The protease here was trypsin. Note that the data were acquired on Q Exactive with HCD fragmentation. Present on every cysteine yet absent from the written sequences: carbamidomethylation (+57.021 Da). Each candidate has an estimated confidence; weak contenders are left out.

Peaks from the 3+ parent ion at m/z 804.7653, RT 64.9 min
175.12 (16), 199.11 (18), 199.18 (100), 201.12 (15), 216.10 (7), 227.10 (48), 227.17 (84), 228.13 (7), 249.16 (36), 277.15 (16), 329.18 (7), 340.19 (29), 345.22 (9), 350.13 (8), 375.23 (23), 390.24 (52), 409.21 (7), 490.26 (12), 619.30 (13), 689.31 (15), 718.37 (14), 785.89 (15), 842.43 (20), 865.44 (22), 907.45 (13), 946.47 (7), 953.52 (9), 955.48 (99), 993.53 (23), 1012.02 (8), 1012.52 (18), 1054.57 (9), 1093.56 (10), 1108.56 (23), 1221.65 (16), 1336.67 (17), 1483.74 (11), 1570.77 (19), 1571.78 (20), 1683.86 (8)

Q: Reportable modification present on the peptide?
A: No, none to report.

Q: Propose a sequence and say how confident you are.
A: LIYLPELSFDIDKFVEDVTR
Chance of being right: 99%

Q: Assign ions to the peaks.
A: y1 175.12, internal-PE-CO 199.11, a2 199.18, internal-LS 201.12, internal-PE 227.10, b2 227.17, internal-IY-CO 249.16, internal-IY 277.15, internal-LPE 340.19, internal-SFD 350.13, y3 375.23, b3 390.24, y4 490.26, y5 619.30, internal-PELSFD 689.31, y6 718.37, y13++ 785.89, y14++ 842.43, y7 865.44, y16-H2O++ 946.47, y16++ 955.48, y8 993.53, y17++ 1012.02, y17++ isotope 1012.52, y18++ 1093.56, y9 1108.56, y10 1221.65, y11 1336.67, y12 1483.74, y13 1570.77, y13 isotope 1571.78, y14 1683.86

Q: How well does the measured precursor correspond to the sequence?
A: +4.8 ppm, based on a calculated m/z of 804.7614.

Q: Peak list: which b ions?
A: b2 and b3.

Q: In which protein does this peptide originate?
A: Pyrophosphate--fructose 6-phosphate 1-phosphotransferase (pfp, A3DCA6, Acetivibrio thermocellus), residues 212 to 231.